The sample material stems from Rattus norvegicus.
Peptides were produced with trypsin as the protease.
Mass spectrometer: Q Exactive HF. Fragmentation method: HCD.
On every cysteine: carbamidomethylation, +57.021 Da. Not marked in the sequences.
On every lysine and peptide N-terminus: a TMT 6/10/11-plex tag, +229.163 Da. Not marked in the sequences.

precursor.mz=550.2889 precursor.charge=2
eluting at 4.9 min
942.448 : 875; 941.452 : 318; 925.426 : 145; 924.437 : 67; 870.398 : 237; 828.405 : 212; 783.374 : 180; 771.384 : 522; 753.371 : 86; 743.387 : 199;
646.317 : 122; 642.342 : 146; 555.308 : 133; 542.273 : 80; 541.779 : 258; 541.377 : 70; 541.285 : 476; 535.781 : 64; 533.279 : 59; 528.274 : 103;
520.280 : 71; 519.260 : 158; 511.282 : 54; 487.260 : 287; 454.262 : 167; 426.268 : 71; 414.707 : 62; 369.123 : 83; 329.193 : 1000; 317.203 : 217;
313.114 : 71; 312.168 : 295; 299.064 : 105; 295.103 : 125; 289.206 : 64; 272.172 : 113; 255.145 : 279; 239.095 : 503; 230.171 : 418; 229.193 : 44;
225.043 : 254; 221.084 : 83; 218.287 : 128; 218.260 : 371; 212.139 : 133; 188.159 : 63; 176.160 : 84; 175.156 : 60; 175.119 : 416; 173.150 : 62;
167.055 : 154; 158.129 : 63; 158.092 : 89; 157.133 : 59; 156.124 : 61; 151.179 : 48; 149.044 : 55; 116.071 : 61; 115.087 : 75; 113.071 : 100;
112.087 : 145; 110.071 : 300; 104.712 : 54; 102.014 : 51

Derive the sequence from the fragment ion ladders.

Converting the precursor at m/z 550.2889 (2+) to neutral mass gives 1098.563 Da.

Start at 19.018 (water plus a proton) and follow the y series from the C-terminus:
y1 175.119: +156.101 = R
y2 272.172: +97.053 = P
y3 329.193: +57.021 = G
y? 646.317: +317.124 = possibly M + W (order not shown)
y? 783.374: +137.057 = H
Remainder from the last y ion to MH+: 316.20 = S with the terminal +229.16

The b-ion series, read from the N-terminus, with a start of 1.007 (one proton):
b1 317.203: +316.196 = S with the terminal +229.16
b2 454.262: +137.059 = H
b3 555.308: +101.046 = T
b4 642.342: +87.034 = S
b5 771.384: +129.042 = E
b6 828.405: +57.021 = G
Mass difference, last b ion to MH+ minus H2O: 253.15 = possibly P + R (order not shown)

It matches SHTSEGPR, which is 1098.562 Da by calculation.

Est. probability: 99%
Ion assignments:
* 110.07 = imm H
* 112.09 = imm R-NH3
* 158.09 = y(1)-NH3+
* 175.12 = y(1)+
* 230.17 = tag ion
* 255.15 = y(2)-NH3+
* 272.17 = y(2)+
* 289.21 = a(1)+
* 312.17 = y(3)-NH3+
* 317.20 = b(1)+
* 329.19 = y(3)+
* 414.71 = b(6)++
* 426.27 = a(2)+
* 454.26 = b(2)+
* 541.29 = p-H2O++
* 541.78 = p-NH3++
* 555.31 = b(3)+
* 642.34 = b(4)+
* 646.32 = y(6)+
* 743.39 = a(5)+
* 753.37 = b(5)-H2O+
* 771.38 = b(5)+
* 783.37 = y(7)+
* 828.41 = b(6)+